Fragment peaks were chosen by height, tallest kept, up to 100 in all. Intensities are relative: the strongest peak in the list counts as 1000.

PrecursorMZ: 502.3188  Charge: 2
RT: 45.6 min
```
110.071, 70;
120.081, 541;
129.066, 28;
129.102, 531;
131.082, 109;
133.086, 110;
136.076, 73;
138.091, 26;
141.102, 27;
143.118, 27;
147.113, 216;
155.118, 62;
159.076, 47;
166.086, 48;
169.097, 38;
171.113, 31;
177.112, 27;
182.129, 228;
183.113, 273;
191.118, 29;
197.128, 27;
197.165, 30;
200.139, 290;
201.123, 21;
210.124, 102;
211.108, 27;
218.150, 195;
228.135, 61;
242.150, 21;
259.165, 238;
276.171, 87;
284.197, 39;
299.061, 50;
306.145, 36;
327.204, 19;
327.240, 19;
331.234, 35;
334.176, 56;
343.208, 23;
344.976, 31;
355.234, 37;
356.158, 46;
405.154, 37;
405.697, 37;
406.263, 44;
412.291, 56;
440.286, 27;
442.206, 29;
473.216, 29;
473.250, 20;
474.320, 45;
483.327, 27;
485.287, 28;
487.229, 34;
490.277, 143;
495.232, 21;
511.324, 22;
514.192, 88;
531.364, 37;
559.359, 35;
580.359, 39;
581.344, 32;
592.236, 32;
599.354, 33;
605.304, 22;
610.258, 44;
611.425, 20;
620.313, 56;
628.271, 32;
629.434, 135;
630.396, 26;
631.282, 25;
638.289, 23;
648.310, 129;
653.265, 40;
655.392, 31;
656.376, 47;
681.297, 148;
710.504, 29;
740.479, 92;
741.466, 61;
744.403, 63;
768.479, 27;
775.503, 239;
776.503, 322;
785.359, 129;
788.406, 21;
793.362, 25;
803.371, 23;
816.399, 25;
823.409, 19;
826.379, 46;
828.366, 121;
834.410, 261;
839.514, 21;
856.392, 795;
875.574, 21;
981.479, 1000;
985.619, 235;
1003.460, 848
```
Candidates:
- QVFKLGLAK, 99%
Molecular formula: C48H82N12O11
Monoisotopic mass: 1002.6226 Da
Error: +0.4 ppm
Cleavages seen: 6 of 8
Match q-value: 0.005
Source protein: Small ribosomal subunit protein uS4 (RPS9, P46781)
Measured neutral mass: 1002.623 Da
Fragment matches: 147.113 = y1 +K, 218.150 = y2 +A, 331.234 = y3 +L, 629.434 = y6 +KLG, 776.503 = y7 +F, 875.574 = y8 +V, 228.135 = b2 +QV, 129.102 = y1-H2O, 201.123 = y2-NH3, 210.124 = b2-H2O, 211.108 = b2-NH3, 485.287 = b4-H2O, 599.354 = b5-NH3, 655.392 = b6-H2O, 656.376 = b6-NH3, 768.479 = b7-H2O, 839.514 = b8-H2O, 200.139 = a2, 242.150 = internal GLA, 284.197 = internal LGL, 355.234 = internal LGLA, 412.291 = internal KLGL, 120.081 = F immonium

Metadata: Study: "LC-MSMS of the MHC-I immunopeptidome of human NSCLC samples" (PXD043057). Sampled organism(s): Homo sapiens. Conditions of this sample: material: lung tumor tissue; clinical group: non-small cell lung carcinoma; extract: MHC class I immunoprecipitation (W6/32), eluted peptides. Protease treatment was omitted before the peptides were measured. Note that the instrument was orbitrap.